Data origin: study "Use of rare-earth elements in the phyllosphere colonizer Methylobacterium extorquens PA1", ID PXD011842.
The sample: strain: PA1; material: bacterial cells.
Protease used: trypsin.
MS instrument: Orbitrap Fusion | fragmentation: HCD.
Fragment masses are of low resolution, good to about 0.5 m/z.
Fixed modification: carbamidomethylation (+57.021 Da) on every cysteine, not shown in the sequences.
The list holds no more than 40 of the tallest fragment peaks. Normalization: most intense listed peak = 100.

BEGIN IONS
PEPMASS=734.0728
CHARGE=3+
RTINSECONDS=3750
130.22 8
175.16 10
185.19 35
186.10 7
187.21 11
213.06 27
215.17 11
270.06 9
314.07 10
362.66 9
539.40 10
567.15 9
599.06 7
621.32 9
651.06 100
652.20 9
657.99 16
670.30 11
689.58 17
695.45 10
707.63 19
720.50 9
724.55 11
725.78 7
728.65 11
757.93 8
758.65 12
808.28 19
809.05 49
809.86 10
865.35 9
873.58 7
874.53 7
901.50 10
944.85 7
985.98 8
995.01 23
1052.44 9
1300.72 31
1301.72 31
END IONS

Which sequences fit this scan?
VLTGTLTTLPACVQAEKIER
Confidence: secure, 99%

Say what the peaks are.
mz,ion
175.16,y1
185.19,a2
213.06,b2
314.07,b3
539.40,y14^3+
567.15,y9^2+ or b6-H2O
651.06,y11^2+
707.63,y12^2+
728.65,b14^2+
757.93,y13^2+
808.28,y14^2+
865.35,y15^2+
873.58,y7
995.01,y18^2+
1300.72,y11
1301.72,y11 isotope

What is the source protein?
Precorrin-4 C(11)-methyltransferase (cobM, A0AAX3WJX2), residues 200 to 219; number of other genes with the same peptide: 1.

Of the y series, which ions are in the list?
y1, y7, y11, y12, y13, y14, y15 and y18.